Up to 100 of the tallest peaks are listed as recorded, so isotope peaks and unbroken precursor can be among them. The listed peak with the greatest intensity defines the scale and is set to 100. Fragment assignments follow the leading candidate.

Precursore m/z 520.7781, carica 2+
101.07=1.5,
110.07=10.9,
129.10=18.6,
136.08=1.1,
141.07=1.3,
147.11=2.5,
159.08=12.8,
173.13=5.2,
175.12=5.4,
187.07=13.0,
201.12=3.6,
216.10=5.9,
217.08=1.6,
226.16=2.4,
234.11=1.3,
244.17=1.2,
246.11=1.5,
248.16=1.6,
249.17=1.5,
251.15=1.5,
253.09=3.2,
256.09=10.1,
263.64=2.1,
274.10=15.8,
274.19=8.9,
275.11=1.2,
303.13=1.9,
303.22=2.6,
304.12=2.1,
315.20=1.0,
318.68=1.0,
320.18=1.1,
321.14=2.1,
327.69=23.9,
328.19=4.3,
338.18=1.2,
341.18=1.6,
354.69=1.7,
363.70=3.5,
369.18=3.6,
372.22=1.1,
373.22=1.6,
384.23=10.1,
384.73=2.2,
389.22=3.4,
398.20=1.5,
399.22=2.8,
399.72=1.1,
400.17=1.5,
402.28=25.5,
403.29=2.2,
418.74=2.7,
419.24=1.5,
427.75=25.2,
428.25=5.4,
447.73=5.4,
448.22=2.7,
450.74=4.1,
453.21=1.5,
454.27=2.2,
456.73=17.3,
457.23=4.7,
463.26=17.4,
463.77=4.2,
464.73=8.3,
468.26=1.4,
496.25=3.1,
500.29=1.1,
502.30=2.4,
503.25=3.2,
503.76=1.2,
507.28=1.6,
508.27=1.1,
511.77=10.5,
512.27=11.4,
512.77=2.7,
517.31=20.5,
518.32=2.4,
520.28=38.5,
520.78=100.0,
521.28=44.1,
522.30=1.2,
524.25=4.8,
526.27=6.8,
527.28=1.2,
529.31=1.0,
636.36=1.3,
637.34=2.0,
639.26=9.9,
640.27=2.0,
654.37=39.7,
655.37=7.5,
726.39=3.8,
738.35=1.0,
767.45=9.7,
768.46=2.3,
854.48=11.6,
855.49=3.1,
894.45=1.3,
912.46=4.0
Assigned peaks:
  147.11 y1+ +K
  303.22 y2+ +R
  402.28 y3+ +V
  517.31 y4+ +D
  654.37 y5+ +H
  327.69 y5++
  767.45 y6+ +L
  384.23 y6++
  854.48 y7+ +S
  427.75 y7++
  463.26 y8++ +A
  187.07 b2+ +DA
  274.10 b3+ +S
  524.25 b5+ +LH
  738.35 b7+ +DV
  894.45 b8+ +R
  447.73 b8++
  129.10 y1-H2O+
  500.29 y4-NH3+
  636.36 y5-H2O+
  637.34 y5-NH3+
  318.68 y5-H2O++
  418.74 y7-H2O++
  256.09 b3-H2O+
  369.18 b4-H2O+
  159.08 a2+
  246.11 a3+
  496.25 a5+
  511.77 p-H2O++
  512.27 p-NH3++
  520.78 p++
  173.13 int(SL-CO)
  201.12 int(SL)
  251.15 int(LH)
  253.09 int(HD)
  338.18 int(SLH)
  453.21 int(SLHD)
  508.27 int(HDVR)
  110.07 immonium H
  275.11 b3+ M+1
  328.19 y5++ M+1
  384.73 y6++ M+1
  403.29 y3+ M+1
  428.25 y7++ M+1
  448.22 b8++ M+1
  463.77 y8++ M+1
  512.77 p-NH3++ M+1
  518.32 y4+ M+1
  521.28 p++ M+1
  655.37 y5+ M+1
  768.46 y6+ M+1
  855.49 y7+ M+1
Peptide: DASLHDVRK (99%)
Mods: none; Theoretical neutral mass: 1039.5411 Da; Explained intensity: 74%; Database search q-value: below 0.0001; Source protein: ABC transporter related (Amuc_0156, B2ULV6); Position in protein: 423-431; Organism: Akkermansia muciniphila; Precursor neutral mass: 1039.542 Da; Residues the ladder does not order: none

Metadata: The sample analysed here came from Akkermansia muciniphila ATCC BAA-835. The protein sample was treated with trypsin for digestion. Fragmentation by HCD; spectra measured on Orbitrap Exploris 480.